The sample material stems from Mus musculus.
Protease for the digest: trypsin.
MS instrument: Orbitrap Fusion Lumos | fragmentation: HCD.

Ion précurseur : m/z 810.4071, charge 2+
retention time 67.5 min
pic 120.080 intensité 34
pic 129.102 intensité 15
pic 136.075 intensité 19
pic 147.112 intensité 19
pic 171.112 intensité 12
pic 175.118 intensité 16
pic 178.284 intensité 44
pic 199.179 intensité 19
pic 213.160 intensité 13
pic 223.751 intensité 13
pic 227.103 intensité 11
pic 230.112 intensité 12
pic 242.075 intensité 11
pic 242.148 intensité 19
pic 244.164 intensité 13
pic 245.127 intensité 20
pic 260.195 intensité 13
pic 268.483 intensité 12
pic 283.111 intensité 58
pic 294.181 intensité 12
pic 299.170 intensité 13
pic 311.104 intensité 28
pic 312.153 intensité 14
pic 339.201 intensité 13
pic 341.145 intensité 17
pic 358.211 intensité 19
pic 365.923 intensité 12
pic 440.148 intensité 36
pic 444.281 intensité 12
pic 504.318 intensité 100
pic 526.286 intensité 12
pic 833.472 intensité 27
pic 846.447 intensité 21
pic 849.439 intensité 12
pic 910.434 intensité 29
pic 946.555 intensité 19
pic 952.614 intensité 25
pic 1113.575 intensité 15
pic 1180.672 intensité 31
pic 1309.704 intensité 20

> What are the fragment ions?
120.080 (imm F), 129.102 (y1-H2O+), 136.075 (imm Y), 147.112 (y1+), 245.127 (int. PF), 260.195 (y2+), 283.111 (a2+), 311.104 (b2+), 358.211 (int. LPF), 440.148 (b3+), 504.318 (y4+), 833.472 (y7+), 946.555 (y8+), 1309.704 (y11+)

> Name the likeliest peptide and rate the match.
M[+15.9949]YESFIESLPFLK 0.99